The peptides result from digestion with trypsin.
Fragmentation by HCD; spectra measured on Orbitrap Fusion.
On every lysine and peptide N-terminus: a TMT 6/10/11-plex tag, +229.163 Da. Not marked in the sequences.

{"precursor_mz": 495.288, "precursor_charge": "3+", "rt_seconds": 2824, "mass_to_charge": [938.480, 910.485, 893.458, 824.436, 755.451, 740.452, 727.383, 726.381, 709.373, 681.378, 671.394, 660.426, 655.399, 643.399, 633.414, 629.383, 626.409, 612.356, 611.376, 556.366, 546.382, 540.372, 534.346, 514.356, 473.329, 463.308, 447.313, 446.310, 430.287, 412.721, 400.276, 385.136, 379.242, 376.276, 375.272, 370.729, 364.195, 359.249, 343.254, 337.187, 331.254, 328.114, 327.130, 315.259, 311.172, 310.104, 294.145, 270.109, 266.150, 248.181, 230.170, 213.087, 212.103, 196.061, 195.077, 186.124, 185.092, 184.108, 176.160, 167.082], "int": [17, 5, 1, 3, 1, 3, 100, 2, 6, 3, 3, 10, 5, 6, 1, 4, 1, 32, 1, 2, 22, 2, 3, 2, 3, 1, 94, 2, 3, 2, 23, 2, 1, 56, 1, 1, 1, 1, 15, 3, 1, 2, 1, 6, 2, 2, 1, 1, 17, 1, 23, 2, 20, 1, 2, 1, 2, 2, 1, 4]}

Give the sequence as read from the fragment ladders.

In neutral form, the 3+ precursor at m/z 495.288 has a mass of 1482.842 Da.

The y-ion series, read from the C-terminus, with a start of 19.018 (water plus a proton):
y1 376.276: +357.258 = K(+229.16)
y2 447.313: +71.037 = A
y3 546.382: +99.069 = V
y4 660.426: +114.044 = N
Gap between the last y ion and the whole peptide (MH+): 823.42 = a stretch that the mass alone does not identify

b series, reading in from the N-terminus, initial value a proton (1.007):
b1 343.254: +342.247 = L/I with the terminal +229.16
b2 400.276: +57.022 = G
b4 612.356: +212.080 = possibly D + P
b5 727.383: +115.027 = D
b6 824.436: +97.053 = P
b7 938.480: +114.044 = N
The gap from the last b ion to the whole peptide (MH+, less water) is 527.36, which corresponds to a stretch that the mass alone does not identify

Result: LG[gap 212.080]DPNVAK, incomplete where a mass is shown. L stands for leucine or isoleucine, which have the same mass.

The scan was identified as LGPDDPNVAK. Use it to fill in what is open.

212.080 Da is PD, whose residues add up to 212.080.
Peptide mass: 1482.845 Da (calculated).

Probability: 99%
Marked peaks:
m/z 184.108: internal PN-CO
m/z 185.092: internal PD-CO
m/z 212.103: internal PN
m/z 213.087: internal PD
m/z 230.170: intact tag
m/z 270.109: internal GPD
m/z 311.172: internal PNV
m/z 315.259: a1
m/z 327.130: internal DPN
m/z 328.114: internal PDD
m/z 343.254: b1
m/z 359.249: y1-NH3
m/z 370.729: y5-NH3^2+
m/z 376.276: y1
m/z 379.242: y5^2+
m/z 385.136: internal GPDD
m/z 400.276: b2
m/z 430.287: y2-NH3
m/z 447.313: y2
m/z 546.382: y3
m/z 612.356: b4
m/z 643.399: y4-NH3
m/z 660.426: y4
m/z 709.373: b5-H2O
m/z 727.383: b5
m/z 740.452: y5-NH3
m/z 824.436: b6
m/z 910.485: a7
m/z 938.480: b7